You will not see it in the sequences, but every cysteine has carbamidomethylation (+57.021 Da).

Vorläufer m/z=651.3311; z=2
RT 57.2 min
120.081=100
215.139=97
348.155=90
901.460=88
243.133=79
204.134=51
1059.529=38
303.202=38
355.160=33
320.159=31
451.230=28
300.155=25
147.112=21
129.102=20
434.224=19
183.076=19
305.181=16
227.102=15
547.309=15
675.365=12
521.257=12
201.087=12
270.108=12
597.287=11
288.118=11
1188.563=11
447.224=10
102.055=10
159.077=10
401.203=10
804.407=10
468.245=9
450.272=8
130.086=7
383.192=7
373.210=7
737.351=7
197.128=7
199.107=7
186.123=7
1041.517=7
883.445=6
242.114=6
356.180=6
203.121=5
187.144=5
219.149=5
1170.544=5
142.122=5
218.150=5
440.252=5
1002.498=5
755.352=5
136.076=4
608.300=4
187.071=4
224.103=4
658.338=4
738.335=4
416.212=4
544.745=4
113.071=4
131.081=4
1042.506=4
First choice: IEGTPEQIESAK [almost certain]
Theoretical neutral mass: 1300.6511 Da | Error: -2.6 ppm | Matched intensity: 60% | Cleavages seen: 11 of 11 | Neutral mass: 1300.648 Da | Order not shown by the fragments: none
Annotated peaks: 147.112: y(1), 218.150: y(2), 305.181: y(3), 434.224: y(4), 547.309: y(5), 675.365: y(6), 804.407: y(7), 901.460: y(8), 451.230: y(8) 2+, 1059.529: y(10), 1188.563: y(11), 243.133: b(2), 300.155: b(3), 401.203: b(4), 755.352: b(7), 129.102: y(1)-H2O, 130.086: y(1)-NH3, 416.212: y(4)-H2O, 658.338: y(6)-NH3, 883.445: y(8)-H2O, 1041.517: y(10)-H2O, 1042.506: y(10)-NH3, 383.192: b(4)-H2O, 737.351: b(7)-H2O, 738.335: b(7)-NH3, 215.139: a(2), 373.210: a(4), 131.081: int(GT-CO), 159.077: int(GT), 187.071: int(EG), 199.107: int(TP), 227.102: int(PE), 270.108: int(EGT-H2O), 288.118: int(EGT), 355.160: int(PEQ), 468.245: int(PEQI), 597.287: int(PEQIE), 102.055: imm E

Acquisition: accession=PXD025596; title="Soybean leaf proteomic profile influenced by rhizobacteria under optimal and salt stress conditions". Taxonomy: Glycine max. Sample details: material: leaf; setting: growth chamber, vermiculite; time: 28 days after planting. Peptides were produced with trypsin as the protease. MS/MS acquired on Q Exactive HF.